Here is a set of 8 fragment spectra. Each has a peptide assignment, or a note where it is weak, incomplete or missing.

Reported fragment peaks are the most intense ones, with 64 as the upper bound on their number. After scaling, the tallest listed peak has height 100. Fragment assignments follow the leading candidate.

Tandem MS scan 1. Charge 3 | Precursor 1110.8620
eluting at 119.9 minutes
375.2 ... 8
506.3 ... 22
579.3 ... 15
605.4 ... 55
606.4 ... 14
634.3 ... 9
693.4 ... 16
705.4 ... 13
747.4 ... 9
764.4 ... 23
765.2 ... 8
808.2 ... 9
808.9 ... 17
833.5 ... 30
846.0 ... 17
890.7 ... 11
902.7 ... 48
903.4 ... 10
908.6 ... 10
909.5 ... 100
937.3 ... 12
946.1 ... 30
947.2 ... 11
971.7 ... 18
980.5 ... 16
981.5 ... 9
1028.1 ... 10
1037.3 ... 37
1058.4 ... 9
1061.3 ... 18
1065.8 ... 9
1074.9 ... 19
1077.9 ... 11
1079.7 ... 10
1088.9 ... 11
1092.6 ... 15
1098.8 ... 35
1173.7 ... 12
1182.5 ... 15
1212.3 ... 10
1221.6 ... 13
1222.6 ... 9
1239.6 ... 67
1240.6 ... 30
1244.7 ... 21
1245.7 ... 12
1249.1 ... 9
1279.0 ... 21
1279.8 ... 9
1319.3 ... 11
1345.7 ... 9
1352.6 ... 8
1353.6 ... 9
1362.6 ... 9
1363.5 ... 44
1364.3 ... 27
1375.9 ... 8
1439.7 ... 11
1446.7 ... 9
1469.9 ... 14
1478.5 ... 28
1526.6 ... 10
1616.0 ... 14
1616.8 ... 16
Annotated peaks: y3 at 375.2, y5 at 579.3, y6 at 693.4, y7 at 764.4, y9 at 980.5, y11 at 1182.5, y12 at 1239.6, y13 at 1352.6, y14 at 1439.7, y15 at 1526.6, y25++ at 1249.1, b3 at 634.3, b4 at 705.4, b5 at 833.5, b9 at 1173.7, b10 at 1244.7, b11 at 1345.7, b12 at 1446.7, b15++ at 902.7, b16++ at 946.1, b19++ at 1074.9, b24++ at 1319.3, b27++ at 1478.5, y7-NH3 at 747.4, b18-H2O++ at 1037.3, b19-H2O++ at 1065.8, y7 isotope at 765.2, y9 isotope at 981.5, y12 isotope at 1240.6, b10 isotope at 1245.7
ID: (tmtpro)-ESLAQGPDAATTDELSSLGSDSEANGFAER at M+1
Reliability: confident, 99%
Calculated mass: 3328.5504 Da; Matched intensity: 47%; Cleavages seen: 17 of 29; Observed mass: 3329.564 Da (M+1 peak); Residues the ladder does not order: E1-L3, G6-A9, D13-L15, S20-D21, S22-E23, G26-F27, A28-R30

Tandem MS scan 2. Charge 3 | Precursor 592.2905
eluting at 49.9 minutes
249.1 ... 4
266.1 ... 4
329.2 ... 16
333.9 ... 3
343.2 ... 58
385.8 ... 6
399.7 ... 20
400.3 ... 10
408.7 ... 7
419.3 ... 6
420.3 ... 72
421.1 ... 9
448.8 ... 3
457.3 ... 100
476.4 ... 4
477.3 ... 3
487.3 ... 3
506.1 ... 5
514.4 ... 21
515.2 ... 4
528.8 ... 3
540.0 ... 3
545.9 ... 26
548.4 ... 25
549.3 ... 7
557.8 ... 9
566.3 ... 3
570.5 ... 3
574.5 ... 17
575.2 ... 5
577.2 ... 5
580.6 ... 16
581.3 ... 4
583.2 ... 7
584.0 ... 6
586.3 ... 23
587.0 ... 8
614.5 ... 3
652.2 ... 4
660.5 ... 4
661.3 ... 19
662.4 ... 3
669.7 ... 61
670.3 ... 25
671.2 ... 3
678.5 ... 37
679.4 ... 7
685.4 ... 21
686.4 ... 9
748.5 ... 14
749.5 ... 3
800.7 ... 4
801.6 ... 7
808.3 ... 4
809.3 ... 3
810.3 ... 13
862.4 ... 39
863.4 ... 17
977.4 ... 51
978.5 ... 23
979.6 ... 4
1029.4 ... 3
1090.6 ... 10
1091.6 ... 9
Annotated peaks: y3 at 400.3, y4 at 487.3, y5 at 574.5, y6 at 661.3, y7 at 748.5, y8 at 862.4, y9 at 977.4, y10 at 1090.6, y10++ at 545.9, y11++ at 614.5, y12++ at 678.5, b1 at 420.3, b2 at 548.4, b3 at 685.4, b3++ at 343.2, b4++ at 399.7, b5++ at 457.3, b6++ at 514.4, b7++ at 557.8, prec-H2O+++ at 586.3, b1 isotope at 421.1, b2 isotope at 549.3, y6 isotope at 662.4, b3 isotope at 686.4, y7 isotope at 749.5, y8 isotope at 863.4, y9 isotope at 978.5
ID: (tmtpro)-DQHLN(deam)NSSSSPQR
Reliability: fairly confident, 95%
Alternatives: (tmtpro)-DQHLNN(deam)SSSSPQR (doubtful, 5%)
Localization is not certain.
Calculated mass: 1773.8566 Da; Matched intensity: 70%; Cleavages seen: 10 of 12; Observed mass: 1773.850 Da; Residues the ladder does not order: P11-R13

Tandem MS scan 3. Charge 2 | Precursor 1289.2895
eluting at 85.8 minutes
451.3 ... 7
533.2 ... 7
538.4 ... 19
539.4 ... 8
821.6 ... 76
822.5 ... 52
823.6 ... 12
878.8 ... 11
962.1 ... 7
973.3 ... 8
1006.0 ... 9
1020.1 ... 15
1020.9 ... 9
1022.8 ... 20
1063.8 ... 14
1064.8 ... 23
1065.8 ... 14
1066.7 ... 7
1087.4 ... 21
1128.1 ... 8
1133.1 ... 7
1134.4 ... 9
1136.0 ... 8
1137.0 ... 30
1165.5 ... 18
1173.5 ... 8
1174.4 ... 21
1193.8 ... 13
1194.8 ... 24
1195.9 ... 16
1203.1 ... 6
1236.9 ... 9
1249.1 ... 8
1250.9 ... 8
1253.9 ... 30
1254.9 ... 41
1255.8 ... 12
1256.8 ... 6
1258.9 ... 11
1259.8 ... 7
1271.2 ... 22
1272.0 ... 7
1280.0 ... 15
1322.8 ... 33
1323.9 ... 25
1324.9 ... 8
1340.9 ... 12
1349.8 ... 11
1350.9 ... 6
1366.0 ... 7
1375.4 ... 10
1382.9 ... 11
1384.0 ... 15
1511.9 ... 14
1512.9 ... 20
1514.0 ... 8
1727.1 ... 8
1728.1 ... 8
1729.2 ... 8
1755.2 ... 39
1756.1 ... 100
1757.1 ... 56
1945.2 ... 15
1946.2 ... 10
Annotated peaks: y1 at 451.3, y2 at 538.4, y5 at 821.6, y6 at 1253.9, y7 at 1382.9, y8 at 1511.9, b2 at 533.2, b4 at 1064.8, b5 at 1193.8, b6 at 1322.8, b7 at 1755.2, y6-NH3 at 1236.9, y7-NH3 at 1366.0, a7 at 1727.1, y2 isotope at 539.4, b4 isotope at 1065.8, b6 isotope at 1323.9
ID: (tmtpro)-VEVK(tmtpro)EEK(tmtpro)PSVSK(tmtpro) at M+2
Reliability: confident, 99%
Calculated mass: 2574.5739 Da; Matched intensity: 31%; Cleavages seen: 7 of 11; Observed mass: 2576.564 Da (M+2 peak); Residues the ladder does not order: V1-E2, V3-K4, P8-V10

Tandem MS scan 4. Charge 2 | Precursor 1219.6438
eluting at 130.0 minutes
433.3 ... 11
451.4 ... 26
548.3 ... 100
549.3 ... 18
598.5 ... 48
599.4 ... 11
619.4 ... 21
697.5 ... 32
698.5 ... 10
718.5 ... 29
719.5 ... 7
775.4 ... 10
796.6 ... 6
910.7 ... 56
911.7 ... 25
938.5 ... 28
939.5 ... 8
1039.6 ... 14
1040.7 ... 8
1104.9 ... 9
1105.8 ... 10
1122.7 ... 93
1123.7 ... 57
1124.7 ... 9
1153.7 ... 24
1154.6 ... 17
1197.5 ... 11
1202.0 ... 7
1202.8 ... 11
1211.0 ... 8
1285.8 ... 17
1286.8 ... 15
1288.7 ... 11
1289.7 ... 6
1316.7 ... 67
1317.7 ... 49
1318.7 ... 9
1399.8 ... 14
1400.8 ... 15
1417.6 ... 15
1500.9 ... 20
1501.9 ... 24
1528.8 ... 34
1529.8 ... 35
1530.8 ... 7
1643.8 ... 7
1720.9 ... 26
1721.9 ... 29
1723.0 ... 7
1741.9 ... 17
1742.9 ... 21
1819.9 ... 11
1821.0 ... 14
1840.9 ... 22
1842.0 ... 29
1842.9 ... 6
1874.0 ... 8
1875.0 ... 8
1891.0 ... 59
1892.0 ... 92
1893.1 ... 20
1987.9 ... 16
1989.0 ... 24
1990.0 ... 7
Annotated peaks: y1 at 451.4, y2 at 598.5, y3 at 697.5, y4 at 796.6, y5 at 910.7, y7 at 1122.7, y8 at 1285.8, y9 at 1399.8, y10 at 1500.9, y12 at 1720.9, y13 at 1819.9, y14 at 1891.0, b2 at 433.3, b3 at 548.3, b4 at 619.4, b5 at 718.5, b6 at 775.4, b7 at 938.5, b8 at 1039.6, b9 at 1153.7, b10 at 1316.7, b12 at 1528.8, b14 at 1741.9, b15 at 1840.9, b16 at 1987.9, y14-NH3 at 1874.0, y15-NH3 at 1989.0, a10 at 1288.7, b3 isotope at 549.3, y2 isotope at 599.4, y3 isotope at 698.5, b5 isotope at 719.5, y5 isotope at 911.7, b7 isotope at 939.5, b8 isotope at 1040.7, y7 isotope at 1123.7, b9 isotope at 1154.6, y8 isotope at 1286.8, b10 isotope at 1317.7, y9 isotope at 1400.8, b12 isotope at 1529.8, y12 isotope at 1721.9, b14 isotope at 1742.9, y13 isotope at 1821.0, b15 isotope at 1842.0, y14-NH3 isotope at 1875.0, y15-NH3 isotope at 1990.0
ID: (tmtpro)-GAN(deam)AVGYTNYPDNVVFK(tmtpro)
Reliability: confident, 98%
Calculated mass: 2437.2775 Da; Matched intensity: 83%; Cleavages seen: 14 of 16; Observed mass: 2437.273 Da; Residues the ladder does not order: G1-A2, P11-D12

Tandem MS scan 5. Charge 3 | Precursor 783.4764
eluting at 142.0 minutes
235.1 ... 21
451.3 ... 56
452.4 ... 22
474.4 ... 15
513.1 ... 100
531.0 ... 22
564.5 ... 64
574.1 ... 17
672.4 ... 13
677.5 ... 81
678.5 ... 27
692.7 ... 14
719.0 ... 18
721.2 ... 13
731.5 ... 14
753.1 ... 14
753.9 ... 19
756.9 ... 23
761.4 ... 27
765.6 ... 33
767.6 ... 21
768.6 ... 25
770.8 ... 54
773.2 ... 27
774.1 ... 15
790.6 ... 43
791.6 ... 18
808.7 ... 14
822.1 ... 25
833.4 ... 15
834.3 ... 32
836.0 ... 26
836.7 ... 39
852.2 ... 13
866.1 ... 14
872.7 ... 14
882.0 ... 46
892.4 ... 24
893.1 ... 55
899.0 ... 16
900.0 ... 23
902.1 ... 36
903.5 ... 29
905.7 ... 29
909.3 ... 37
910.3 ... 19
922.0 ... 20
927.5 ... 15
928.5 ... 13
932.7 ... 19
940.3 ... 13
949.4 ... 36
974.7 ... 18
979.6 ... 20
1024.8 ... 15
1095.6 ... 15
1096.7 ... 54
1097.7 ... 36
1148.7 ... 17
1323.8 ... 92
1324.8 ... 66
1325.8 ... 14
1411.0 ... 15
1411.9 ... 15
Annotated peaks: y1 at 451.3, y2 at 564.5, y3 at 677.5, y4 at 790.6, y5 at 927.5, y6 at 1024.8, y6++ at 513.1, b6 at 903.5, b10 at 1323.8, b13++ at 836.0, b14++ at 892.4, b15++ at 949.4, b15-H2O++ at 940.3, y1 isotope at 452.4, y3 isotope at 678.5, y4 isotope at 791.6, b10 isotope at 1324.8
ID: (tmtpro)-GPFIAIFASDPHIIIK(tmtpro) at M+1
Reliability: confident, 99%
Calculated mass: 2346.3961 Da; Matched intensity: 40%; Cleavages seen: 7 of 15; Observed mass: 2347.407 Da (M+1 peak); Residues the ladder does not order: G1-I6, F7-D10

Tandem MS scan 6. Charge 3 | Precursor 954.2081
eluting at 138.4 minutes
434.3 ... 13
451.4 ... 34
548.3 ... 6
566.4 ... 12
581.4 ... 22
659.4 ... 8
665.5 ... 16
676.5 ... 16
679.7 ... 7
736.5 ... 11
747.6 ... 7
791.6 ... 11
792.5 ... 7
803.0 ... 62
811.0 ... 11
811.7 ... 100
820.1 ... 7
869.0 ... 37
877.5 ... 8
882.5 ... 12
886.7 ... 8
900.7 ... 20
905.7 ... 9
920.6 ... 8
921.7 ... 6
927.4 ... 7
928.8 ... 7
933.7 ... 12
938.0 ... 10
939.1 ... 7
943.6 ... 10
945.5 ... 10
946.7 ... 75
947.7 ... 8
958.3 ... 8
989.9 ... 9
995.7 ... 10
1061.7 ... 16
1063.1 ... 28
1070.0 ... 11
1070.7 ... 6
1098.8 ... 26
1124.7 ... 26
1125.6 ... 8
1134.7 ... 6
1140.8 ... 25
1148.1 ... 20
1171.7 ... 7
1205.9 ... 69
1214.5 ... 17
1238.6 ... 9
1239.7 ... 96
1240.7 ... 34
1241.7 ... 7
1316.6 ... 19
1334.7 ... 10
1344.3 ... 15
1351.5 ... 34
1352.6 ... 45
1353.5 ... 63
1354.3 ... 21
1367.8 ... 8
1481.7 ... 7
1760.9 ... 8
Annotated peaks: y1 at 451.4, y2 at 566.4, y3 at 665.5, y4 at 736.5, y6 at 946.7, y7 at 1061.7, y8++ at 747.6, y9++ at 811.7, y10++ at 869.0, y11++ at 933.7, y12++ at 989.9, y15++ at 1140.8, y16++ at 1214.5, b1 at 434.3, b2 at 581.4, b5 at 882.5, b6 at 995.7, b7 at 1124.7, b8 at 1239.7, b9 at 1367.8, b10++ at 900.7, b11++ at 958.3, b13++ at 1063.1, b14++ at 1098.8, b15++ at 1148.1, b16++ at 1205.9, y2-H2O at 548.3, y6-H2O at 928.8, y6 isotope at 947.7, b7 isotope at 1125.6, b8 isotope at 1240.7
ID: (tmtpro)-EFPGFLEN(deam)QK(tmtpro)DPLAVDK(tmtpro)
Reliability: leaning, 75%
Alternatives: (tmtpro)-EFPGFLENQ(deam)K(tmtpro)DPLAVDK(tmtpro) (doubtful, 20%)
Localization is not certain.
Observed mass: 2859.602 Da

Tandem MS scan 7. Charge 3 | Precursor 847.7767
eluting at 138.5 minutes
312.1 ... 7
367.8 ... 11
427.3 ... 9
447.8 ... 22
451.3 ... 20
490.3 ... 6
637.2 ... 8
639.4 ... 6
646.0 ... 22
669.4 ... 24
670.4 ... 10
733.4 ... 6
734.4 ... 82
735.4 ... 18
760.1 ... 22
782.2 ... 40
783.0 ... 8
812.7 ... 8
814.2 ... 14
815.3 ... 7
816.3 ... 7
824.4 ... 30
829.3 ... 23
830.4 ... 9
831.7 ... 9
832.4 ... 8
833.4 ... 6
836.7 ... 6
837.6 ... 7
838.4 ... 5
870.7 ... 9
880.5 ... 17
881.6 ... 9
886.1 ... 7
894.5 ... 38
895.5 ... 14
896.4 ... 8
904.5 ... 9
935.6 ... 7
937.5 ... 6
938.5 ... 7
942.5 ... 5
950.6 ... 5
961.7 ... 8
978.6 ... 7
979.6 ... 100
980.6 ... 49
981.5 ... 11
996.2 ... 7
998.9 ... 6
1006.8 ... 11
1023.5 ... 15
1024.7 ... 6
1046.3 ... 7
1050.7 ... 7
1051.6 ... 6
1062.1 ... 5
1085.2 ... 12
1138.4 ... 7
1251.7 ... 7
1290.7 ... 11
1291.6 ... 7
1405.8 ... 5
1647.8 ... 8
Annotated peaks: y1 at 451.3, y4 at 734.4, y4++ at 367.8, y5 at 894.5, y5++ at 447.8, y6 at 1023.5, y8 at 1251.7, y11++ at 782.2, y12++ at 831.7, y15++ at 996.2, b5 at 880.5, b6 at 979.6, b9 at 1290.7, b9++ at 646.0, b10 at 1405.8, b11++ at 760.1, b12 at 1647.8, b12++ at 824.4, b13++ at 904.5, b16++ at 1046.3, y4 isotope at 735.4, b5 isotope at 881.6, y5 isotope at 895.5, b6 isotope at 980.6, y6 isotope at 1024.7, b9 isotope at 1291.6
ID: (tmtpro)-FVEAEVPDVDLEC(cam)PDAK(tmtpro)
Reliability: confident, 99%
Calculated mass: 2540.2966 Da; Matched intensity: 65%; Cleavages seen: 9 of 16; Observed mass: 2540.308 Da; Termini: one end was not made by the enzyme; Residues the ladder does not order: F1-V2, E3-E5, P7-V9, P14-A16

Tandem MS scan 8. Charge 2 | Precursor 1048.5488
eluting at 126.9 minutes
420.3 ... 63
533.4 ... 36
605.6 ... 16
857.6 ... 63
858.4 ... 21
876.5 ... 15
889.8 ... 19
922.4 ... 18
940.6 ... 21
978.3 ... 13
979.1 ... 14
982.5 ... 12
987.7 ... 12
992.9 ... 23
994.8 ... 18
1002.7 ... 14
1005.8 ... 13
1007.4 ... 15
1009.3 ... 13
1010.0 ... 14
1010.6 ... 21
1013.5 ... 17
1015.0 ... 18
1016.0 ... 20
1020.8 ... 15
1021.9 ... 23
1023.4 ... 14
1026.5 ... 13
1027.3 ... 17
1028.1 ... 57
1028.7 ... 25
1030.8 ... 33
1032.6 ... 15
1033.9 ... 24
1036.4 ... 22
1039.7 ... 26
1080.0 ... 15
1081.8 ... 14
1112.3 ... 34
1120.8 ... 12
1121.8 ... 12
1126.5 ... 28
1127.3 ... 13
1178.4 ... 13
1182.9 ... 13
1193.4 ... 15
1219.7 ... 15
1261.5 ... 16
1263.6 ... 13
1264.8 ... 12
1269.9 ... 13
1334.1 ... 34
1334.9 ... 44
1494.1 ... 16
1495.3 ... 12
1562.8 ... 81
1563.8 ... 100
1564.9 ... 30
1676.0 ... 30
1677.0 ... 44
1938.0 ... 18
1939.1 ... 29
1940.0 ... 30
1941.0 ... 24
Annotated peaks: y7 at 876.5, y10 at 1263.6, y13 at 1562.8, y14 at 1676.0, b1 at 420.3, b2 at 533.4, b8 at 1219.7, y10 isotope at 1264.8
ID: (tmtpro)-DIPTTC(cam)QVSC(cam)LEVLR at M+1
Reliability: tentative, 60%
Alternatives: something else (tentative, 40%)
Observed mass: 2095.083 Da (M+1 peak)

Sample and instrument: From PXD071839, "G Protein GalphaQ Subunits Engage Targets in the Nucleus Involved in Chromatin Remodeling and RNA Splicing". The analysed material came from Homo sapiens. Biotin labeling (500 µM, 1 h), streptavidin pulldown, on-bead trypsin digestion, TMT10plex labeling, high-pH reversed-phase fractionation into 8 fractions; nano-LC C18 on Orbitrap Fusion with multinotch SPS-MS3; Proteome Discoverer 2.4. Sample details: strain: HEK293A; material: cells; extract: streptavidin pulldown of biotinylated proteins; multiplexed conditions: Galphaq(Q209L)-TurboID, Galphaq(wild type)-TurboID, TurboID-CaaX control. enzyme=trypsin. Fragment spectra were generated by CID and measured on Orbitrap Fusion. Fragments were measured at unit resolution, so match them within 0.5 m/z.